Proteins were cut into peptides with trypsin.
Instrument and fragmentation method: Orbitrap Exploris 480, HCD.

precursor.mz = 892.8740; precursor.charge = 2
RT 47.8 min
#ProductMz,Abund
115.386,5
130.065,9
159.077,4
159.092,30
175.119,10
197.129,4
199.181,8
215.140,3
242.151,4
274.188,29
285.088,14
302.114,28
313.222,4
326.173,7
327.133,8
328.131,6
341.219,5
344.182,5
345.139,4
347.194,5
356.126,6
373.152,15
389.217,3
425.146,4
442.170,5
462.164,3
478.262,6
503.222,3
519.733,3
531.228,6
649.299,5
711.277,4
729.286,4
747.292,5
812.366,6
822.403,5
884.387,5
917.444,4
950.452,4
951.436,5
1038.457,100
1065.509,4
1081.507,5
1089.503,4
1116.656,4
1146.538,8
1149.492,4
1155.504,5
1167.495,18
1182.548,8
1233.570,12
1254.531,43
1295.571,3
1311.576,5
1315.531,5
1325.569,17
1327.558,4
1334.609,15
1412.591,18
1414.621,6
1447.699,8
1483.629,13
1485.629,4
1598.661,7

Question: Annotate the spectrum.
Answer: y(1) (175.119); y(2) (274.188); y(3) (389.217); y(5) (649.299); y(6) (812.366); y(8) (1038.457); y(8) 2+ (519.733); y(9) (1167.495); y(10) (1254.531); y(11) (1325.569); y(12) (1412.591); y(13) (1483.629); y(14) (1598.661); b(2) (302.114); b(3) (373.152); b(5) (531.228); b(7) (747.292); y(9)-H2O (1149.492); b(4)-H2O (442.170); b(7)-H2O (729.286); a(5) (503.222); int AS (159.077); int DASA (345.139); imm(W) (159.092)

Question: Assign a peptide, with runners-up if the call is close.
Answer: WDASASEPEYMEDVR - 99%

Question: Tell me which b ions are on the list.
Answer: b2, b3, b5 and b7.

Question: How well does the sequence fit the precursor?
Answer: m/z (calc) = 892.8752; error = -1.4 ppm.

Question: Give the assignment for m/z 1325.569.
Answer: Ion: y(11). m/z: 1325.569. Corresponds to the last 11 residues (ASEPEYMEDVR), charge 1+.